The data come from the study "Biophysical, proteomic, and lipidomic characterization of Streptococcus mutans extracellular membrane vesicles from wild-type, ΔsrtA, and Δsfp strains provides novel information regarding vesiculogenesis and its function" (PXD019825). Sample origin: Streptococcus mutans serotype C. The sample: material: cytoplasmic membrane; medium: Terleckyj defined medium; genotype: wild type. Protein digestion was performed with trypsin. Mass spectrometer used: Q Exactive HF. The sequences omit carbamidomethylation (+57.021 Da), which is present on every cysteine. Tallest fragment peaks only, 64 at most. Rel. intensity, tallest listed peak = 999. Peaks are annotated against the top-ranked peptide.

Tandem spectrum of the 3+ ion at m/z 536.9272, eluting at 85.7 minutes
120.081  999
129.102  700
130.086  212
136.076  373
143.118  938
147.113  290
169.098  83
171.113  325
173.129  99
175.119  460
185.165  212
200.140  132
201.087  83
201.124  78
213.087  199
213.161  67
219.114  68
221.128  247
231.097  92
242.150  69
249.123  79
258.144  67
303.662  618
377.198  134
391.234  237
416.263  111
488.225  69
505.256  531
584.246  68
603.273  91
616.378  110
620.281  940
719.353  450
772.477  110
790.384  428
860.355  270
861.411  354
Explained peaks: 175.119: y1; 377.198: y3; 505.256: y4; 620.281: y5; 719.353: y6; 790.384: y7; 171.113: b2; 242.150: b3; 488.225: y4-NH3; 143.118: a2; 201.087: AE internal; 213.087: ET-H2O internal; 219.114: FA internal; 231.097: ET internal; 120.081: Imm-F
Potential peptides:
1. GLAETEFAAVDQAMR (99%)
PTMs: none
Formula: C68H109N19O24S
Theoretical neutral mass: 1607.7614 Da
Error: -1.0 ppm
Cleavages seen: 8 of 14
Source protein: Glycerate kinase (IGS65_002070, A0AAX1K4J1)
Residues: 211-225
Precursor neutral mass: 1607.760 Da
Residues whose order the peaks leave open: G1-L2, E4-A8, A13-M14